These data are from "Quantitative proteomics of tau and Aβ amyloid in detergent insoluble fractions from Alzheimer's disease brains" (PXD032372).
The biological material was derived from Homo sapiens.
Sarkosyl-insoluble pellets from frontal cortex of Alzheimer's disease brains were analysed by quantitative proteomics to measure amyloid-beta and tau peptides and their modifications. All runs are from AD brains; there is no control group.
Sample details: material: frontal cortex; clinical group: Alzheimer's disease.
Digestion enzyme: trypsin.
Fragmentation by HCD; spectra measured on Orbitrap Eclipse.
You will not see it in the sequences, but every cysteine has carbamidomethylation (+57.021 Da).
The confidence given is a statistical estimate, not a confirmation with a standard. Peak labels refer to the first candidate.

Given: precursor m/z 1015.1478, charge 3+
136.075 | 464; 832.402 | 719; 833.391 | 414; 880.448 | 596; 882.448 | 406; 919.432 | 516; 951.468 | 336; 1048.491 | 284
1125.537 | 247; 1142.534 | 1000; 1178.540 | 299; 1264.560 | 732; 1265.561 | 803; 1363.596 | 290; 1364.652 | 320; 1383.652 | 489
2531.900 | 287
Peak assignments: 832.402 -> y8, 919.432 -> y9, 951.468 -> y19(2+), 1048.491 -> y10, 1142.534 -> b9, 1264.560 -> y12, 1265.561 -> y12+i, 1363.596 -> y13, 1383.652 -> b12
Possible identities:
#1 FDPCRPQLQPGSPSLVSEESPSAIDSDK (confidence 0.90)
Theoretical neutral mass: 3042.4240 Da
Intensity explained: 63%
Bond coverage: 7 of 27
From protein: Transcription factor HIVEP2 (HIVEP2, P31629)
Location: 758-785
Precursor neutral mass: 3042.422 Da
Residues the ladder does not order: F1-Q9, P10-S12, P13-L15, S17-E18, P21-K28